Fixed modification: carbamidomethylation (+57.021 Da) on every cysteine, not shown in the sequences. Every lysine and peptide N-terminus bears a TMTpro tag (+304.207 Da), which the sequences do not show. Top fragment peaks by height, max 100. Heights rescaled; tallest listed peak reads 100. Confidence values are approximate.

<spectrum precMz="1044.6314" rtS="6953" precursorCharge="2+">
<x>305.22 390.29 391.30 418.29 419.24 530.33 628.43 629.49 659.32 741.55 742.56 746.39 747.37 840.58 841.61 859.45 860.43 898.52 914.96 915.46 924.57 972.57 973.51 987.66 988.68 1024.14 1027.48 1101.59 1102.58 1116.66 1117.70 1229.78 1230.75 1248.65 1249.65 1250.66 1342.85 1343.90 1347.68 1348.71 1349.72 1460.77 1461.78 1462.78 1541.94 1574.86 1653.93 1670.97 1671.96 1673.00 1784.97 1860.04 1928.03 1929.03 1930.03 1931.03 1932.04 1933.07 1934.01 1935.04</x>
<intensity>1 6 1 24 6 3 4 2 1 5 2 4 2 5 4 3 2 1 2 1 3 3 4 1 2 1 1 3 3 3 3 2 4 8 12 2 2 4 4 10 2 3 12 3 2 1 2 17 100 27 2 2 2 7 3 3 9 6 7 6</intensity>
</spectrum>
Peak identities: a1 390.29 | b1 418.29 | b1 M+1 419.24 | y5 530.33 | b3 628.43 | b3 M+1 629.49 | y6 659.32 | b4 741.55 | b4 M+1 742.56 | y7 746.39 | y7 M+1 747.37 | b5 840.58 | y8 859.45 | y8 M+1 860.43 | y9 972.57 | b6 987.66 | y10 1101.59 | b7 1116.66 | b8 1229.78 | y11-H2O 1230.75 | y11 1248.65 | b9 1342.85 | y12 1347.68 | y13 1460.77 | y15-NH3 1653.93 | y15 1670.97
Candidates: {"LPILVFELLSEGNIAR": "fairly confident, 90%"}
Mods: only the fixed ones; Calculated mass: 2087.2315 Da; Precursor mass error: +8.0 ppm; Matched intensity: 32%; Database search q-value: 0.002; Measured neutral mass: 2087.248 Da; Order not shown by the fragments: P2-I3, G12-R16

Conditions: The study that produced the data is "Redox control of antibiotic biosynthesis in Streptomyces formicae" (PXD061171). The sample was taken from Streptomyces formicae. Conditions of this sample: material: whole-cell biomass; medium: SFM agar; time: 5 days growth. Proteins were digested with trypsin. Note that the data were acquired on Orbitrap Eclipse with CID fragmentation. Fragment m/z values are accurate only to about 0.5.